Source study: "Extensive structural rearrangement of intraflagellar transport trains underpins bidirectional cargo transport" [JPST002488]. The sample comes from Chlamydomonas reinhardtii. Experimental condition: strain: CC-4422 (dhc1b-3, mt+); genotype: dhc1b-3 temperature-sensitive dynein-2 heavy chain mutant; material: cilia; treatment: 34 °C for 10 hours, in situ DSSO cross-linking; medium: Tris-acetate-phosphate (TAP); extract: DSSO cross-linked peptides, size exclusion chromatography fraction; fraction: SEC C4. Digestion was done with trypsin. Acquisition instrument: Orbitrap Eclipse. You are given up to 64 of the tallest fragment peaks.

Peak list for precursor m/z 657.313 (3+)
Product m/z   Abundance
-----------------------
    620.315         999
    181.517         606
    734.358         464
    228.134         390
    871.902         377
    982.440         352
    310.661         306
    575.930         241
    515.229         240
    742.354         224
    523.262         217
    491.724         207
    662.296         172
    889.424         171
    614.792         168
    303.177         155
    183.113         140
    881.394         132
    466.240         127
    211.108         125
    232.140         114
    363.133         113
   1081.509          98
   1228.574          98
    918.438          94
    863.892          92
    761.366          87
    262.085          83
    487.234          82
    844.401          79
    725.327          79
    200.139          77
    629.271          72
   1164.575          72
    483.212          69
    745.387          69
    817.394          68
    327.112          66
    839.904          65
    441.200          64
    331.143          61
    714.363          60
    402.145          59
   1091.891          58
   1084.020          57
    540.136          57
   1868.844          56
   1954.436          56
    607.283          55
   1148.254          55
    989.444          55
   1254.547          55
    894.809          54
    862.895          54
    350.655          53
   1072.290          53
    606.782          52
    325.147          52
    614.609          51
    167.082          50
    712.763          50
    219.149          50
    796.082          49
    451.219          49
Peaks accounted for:
* 620.315 = y6
* 734.358 = y7
* 228.134 = b2
* 871.902 = y16^2
* 982.440 = y9
* 310.661 = y6^2
* 515.229 = internal-PSC(+57.02)GI
* 742.354 = b7
* 523.262 = y5
* 491.724 = y9^2
* 662.296 = internal-PSC(+57.02)GIF
* 889.424 = b8
* 614.792 = y11^2
* 303.177 = y3
* 881.394 = y8
* 466.240 = y4
* 211.108 = b2-NH3
* 232.140 = y2
* 363.133 = internal-TM(+15.99)N
* 1081.509 = y10
* 1228.574 = y11
* 918.438 = y9-CH4SO
* 262.085 = internal-M(+15.99)N
* 725.327 = b7-NH3
* 200.139 = a2
* 629.271 = b6
* 1164.575 = y11-CH4SO
* 483.212 = y9-NH3^2
* 817.394 = y8-CH4SO
* 839.904 = y16-CH4SO^2
* 441.200 = y8^2
* 331.143 = internal-C(+57.02)GI
* 714.363 = a7
* 402.145 = internal-PSC(+57.02)G
* 862.895 = y16-H2O^2
First choice: LNPSC(+57.02)GIFVTM(+15.99)NPGYAGR
P(correct): 99%
Formula: C85H132N24O26S2 | Backbone bonds with an ion: 12 of 17 | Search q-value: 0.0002 | Organism: Chlamydomonas reinhardtii | Measured neutral mass: 1968.917 Da | Order not shown by the fragments: L1-N2, P3-G6, G17-R18